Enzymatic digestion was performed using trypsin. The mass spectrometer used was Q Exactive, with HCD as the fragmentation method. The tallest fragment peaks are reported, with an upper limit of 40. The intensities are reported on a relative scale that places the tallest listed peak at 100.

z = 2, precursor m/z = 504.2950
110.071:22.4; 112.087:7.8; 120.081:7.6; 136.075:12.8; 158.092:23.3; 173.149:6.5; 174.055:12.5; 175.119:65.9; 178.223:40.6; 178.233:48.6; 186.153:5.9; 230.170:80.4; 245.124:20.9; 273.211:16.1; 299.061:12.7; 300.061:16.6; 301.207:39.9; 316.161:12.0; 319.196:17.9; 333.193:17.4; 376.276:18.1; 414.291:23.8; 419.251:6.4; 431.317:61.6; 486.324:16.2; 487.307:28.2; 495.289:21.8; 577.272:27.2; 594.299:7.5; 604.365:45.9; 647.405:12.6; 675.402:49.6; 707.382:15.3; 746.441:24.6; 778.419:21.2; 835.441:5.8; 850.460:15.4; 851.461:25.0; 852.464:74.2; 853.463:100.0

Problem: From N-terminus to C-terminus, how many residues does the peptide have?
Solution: The peptide has 7 residues.

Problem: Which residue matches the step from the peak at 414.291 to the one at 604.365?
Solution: Gap of 190.074 observed, consistent with residue mass 190.074 for tryptophan (W) with oxidation to kynurenine.

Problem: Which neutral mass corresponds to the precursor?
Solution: Neutral mass = 2 × (m/z − 1.00728) = 1006.575 Da.

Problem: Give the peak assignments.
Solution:
* 175.119 = y1+ +R
* 594.299 = y5+
* 707.382 = y6+ +L
* 301.207 = b1+ +[TMT6plex]-A
* 414.291 = b2+ +L
* 604.365 = b3+ +W[Trp->Kynurenin]
* 675.402 = b4+ +A
* 746.441 = b5+ +A
* 158.092 = y1-NH3+
* 245.124 = y2-NH3+
* 316.161 = y3-NH3+
* 577.272 = y5-NH3+
* 273.211 = a1+
* 647.405 = a4+
* 495.289 = parent-H2O++
* 112.087 = immonium R-NH3
* 230.170 = cleaved tag

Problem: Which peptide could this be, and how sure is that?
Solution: [TMT6plex]-ALW[Trp->Kynurenin]AASR - 90%

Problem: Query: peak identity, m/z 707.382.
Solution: The ion observed at m/z 707.382 is y6+. It represents the last 6 residues (LWAASR), charge 1+.

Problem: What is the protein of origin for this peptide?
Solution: Importin 9 (Ipo9, D4A857), residues 498 to 504.